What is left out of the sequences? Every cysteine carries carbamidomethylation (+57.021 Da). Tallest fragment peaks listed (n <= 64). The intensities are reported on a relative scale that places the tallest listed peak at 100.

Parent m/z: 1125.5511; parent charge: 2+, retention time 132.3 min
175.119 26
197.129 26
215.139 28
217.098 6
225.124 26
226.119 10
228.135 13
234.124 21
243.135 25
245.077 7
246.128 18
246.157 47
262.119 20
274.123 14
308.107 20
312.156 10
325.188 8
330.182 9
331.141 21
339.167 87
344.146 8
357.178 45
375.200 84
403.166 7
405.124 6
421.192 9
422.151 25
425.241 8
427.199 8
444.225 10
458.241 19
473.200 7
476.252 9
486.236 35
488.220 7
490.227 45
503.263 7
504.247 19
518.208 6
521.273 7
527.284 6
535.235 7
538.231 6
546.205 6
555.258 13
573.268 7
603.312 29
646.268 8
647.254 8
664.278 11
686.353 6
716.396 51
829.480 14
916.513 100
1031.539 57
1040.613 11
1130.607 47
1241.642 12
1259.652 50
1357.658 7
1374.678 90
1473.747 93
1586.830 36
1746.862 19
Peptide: ELNFCIVDEVDSILIDEAR (prob. 99%)
Mods: only the fixed ones
Mass error: -0.4 ppm
Matched intensity: 85%
Cleavages seen: 17 of 18
Protein: Protein translocase subunit SecA (secA, Q8RI93)
Residues: 202-220
Organism: Fusobacterium nucleatum
Precursor neutral mass: 2249.088 Da
Stretches of unproven order: E1-L2
Marked peaks: 916.513 y8; 1473.747 y13; 1374.678 y12; 339.167 b3-H2O; 375.200 y3; 1031.539 y9; 716.396 y6; 1259.652 y11; 246.157 y2; 1130.607 y10; 490.227 y4; 357.178 b3; 1586.830 y14; 486.236 b4-H2O; 603.312 y5; 215.139 a2; 225.124 b2-H2O; 175.119 y1; 422.151 internal NFC; 243.135 b2; 234.124 internal NF-CO; 262.119 internal NF; 308.107 internal FC; 1746.862 y15; 504.247 b4; 246.128 internal CI-CO; 829.480 y7; 274.123 internal CI; 228.135 internal LN; 1241.642 y11-H2O; 664.278 b5; 476.252 a4; 421.192 internal FCI; 344.146 internal VDE; 647.254 b5-NH3; 646.268 b5-H2O; 535.235 internal LNFC; 245.077 internal DE; 1357.658 y12-NH3; 488.220 internal CIVD; 473.200 y4-NH3

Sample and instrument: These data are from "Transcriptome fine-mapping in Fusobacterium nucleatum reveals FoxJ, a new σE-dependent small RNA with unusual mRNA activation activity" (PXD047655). Sample source (organism): Fusobacterium nucleatum subsp. nucleatum ATCC 23726. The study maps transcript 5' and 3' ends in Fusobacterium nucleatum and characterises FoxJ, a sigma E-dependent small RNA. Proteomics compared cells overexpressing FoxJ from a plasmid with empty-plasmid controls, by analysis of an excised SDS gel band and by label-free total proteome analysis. The sample: strain: ATCC 23726; material: cells; genome: NZ_CP028109.1. enzyme=trypsin. Instrument = Orbitrap Fusion; fragmentation = HCD.